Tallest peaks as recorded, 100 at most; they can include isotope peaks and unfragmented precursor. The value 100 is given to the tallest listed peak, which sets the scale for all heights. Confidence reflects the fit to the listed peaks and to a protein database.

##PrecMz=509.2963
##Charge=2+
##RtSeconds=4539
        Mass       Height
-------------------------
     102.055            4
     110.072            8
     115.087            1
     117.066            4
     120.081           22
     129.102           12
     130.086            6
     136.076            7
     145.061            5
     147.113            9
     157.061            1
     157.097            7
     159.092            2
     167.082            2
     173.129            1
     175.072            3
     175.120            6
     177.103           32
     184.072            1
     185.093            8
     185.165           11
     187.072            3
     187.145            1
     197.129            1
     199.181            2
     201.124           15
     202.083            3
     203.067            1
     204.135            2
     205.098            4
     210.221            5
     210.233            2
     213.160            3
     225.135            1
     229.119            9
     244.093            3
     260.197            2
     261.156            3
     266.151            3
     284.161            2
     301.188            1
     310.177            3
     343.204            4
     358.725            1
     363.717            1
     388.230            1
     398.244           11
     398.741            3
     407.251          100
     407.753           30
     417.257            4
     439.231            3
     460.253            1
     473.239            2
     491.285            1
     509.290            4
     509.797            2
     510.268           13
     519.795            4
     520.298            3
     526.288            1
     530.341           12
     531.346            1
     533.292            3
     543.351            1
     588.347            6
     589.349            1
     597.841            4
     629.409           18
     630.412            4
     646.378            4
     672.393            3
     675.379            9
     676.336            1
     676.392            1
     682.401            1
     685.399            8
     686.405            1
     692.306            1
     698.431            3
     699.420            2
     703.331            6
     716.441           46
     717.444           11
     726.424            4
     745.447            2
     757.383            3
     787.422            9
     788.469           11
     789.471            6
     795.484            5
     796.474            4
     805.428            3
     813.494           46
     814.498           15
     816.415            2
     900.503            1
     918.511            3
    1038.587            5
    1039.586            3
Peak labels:
y1+	147.113
y2+	204.135
y3+	261.156
y4+	417.257
y5+	530.341
y6+	629.409
y7+	716.441
y7++	358.725
y8+	813.494
y8++	407.251
b2+	205.098
y1-H2O+	129.102
y1-NH3+	130.086
y7-H2O+	698.431
y7-NH3+	699.420
y8-H2O+	795.484
y8-NH3+	796.474
y8-H2O++	398.244
a2+	177.103
internal PS-CO	157.097
internal PS-H2O	167.082
internal PS	185.093
internal VL-CO	185.165
internal VL	213.160
internal PSV-H2O	266.151
internal PSV	284.161
imm. F	120.081
y8++ M+1	407.753
y5+ M+1	531.346
y6+ M+1	630.412
y7+ M+1	717.444
y8+ M+1	814.498
Candidate peptides: {"GFPSVLRGGK": 0.99}
PTMs: none
Molecular formula: C46H76N14O12
Calculated monoisotopic mass: 1016.5767 Da
Mass error: +1.3 ppm
Matched intensity: 64%
Bonds covered: 8 of 9
Neutral mass: 1016.578 Da

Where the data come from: Organism of origin: Homo sapiens. Enzymatic digestion was performed using trypsin. The method of fragmentation was HCD.